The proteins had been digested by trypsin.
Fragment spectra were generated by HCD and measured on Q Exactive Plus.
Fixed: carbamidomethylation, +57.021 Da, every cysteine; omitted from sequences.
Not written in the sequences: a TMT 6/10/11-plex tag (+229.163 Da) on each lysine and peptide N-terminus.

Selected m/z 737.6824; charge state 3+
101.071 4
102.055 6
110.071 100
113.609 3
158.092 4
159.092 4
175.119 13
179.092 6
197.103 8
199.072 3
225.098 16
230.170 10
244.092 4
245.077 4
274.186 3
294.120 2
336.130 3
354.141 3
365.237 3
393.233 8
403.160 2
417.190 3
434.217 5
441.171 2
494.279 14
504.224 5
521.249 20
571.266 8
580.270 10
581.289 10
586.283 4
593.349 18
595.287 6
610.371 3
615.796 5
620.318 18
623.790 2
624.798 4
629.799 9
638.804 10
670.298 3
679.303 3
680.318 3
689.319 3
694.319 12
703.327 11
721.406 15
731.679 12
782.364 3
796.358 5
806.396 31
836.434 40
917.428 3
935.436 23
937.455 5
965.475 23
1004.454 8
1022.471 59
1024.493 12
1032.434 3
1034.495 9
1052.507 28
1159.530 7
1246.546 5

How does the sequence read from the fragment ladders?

For the precursor at m/z 737.6824 in charge state 3+, the neutral mass is 2210.025 Da.

y ladder, starting at 19.018 for water plus a proton, read from the C-terminus:
y1 175.119: +156.101 = R
y2 274.186: +99.067 = V
y3 434.217: +160.031 = C(+57.02)
y4 521.249: +87.032 = S
y5 620.318: +99.069 = V
y6 806.396: +186.078 = W
y7 935.436: +129.040 = E
y8 1022.471: +87.035 = S
y9 1159.530: +137.059 = H
The gap from the last y ion to the whole peptide (MH+) is 1051.50, which corresponds to residues left unassigned

b series read N-terminus first; origin at a proton (1.007):
b1 393.233: +392.226 = Y with the terminal +229.16
b2 494.279: +101.046 = T
b3 593.349: +99.070 = V
b4 721.406: +128.057 = Q
b5 836.434: +115.028 = D
b6 965.475: +129.041 = E
b7 1052.507: +87.032 = S

The spectrum matches YTVQDESHSEWVSCVR, whose calculated mass is 2210.027 Da.

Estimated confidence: confident
Assigned peaks:
175.12	y1
274.19	y2
434.22	y3
521.25	y4
620.32	y5
806.40	y6
935.44	y7
1022.47	y8
1159.53	y9
580.27	y9^2
623.79	y10^2
393.23	b1
494.28	b2
593.35	b3
721.41	b4
836.43	b5
965.48	b6
1052.51	b7
595.29	b8^2
638.80	b9^2
703.33	b10^2
796.36	b11^2
158.09	y1-17
417.19	y3-17
504.22	y4-17
917.43	y7-18
1004.45	y8-18
571.27	y9-18^2
679.30	y11-18^2
1034.50	b7-18
586.28	b8-18^2
629.80	b9-18^2
694.32	b10-18^2
365.24	a1
731.68	parent-18^3
197.10	SH-28 internal
225.10	SH internal
244.09	QD internal
245.08	DE internal
336.13	ESH-18 internal
354.14	ESH internal
403.16	SEW internal
441.17	ESHS internal
101.07	immonium Q
102.06	immonium E
110.07	immonium H
159.09	immonium W
230.17	tag ion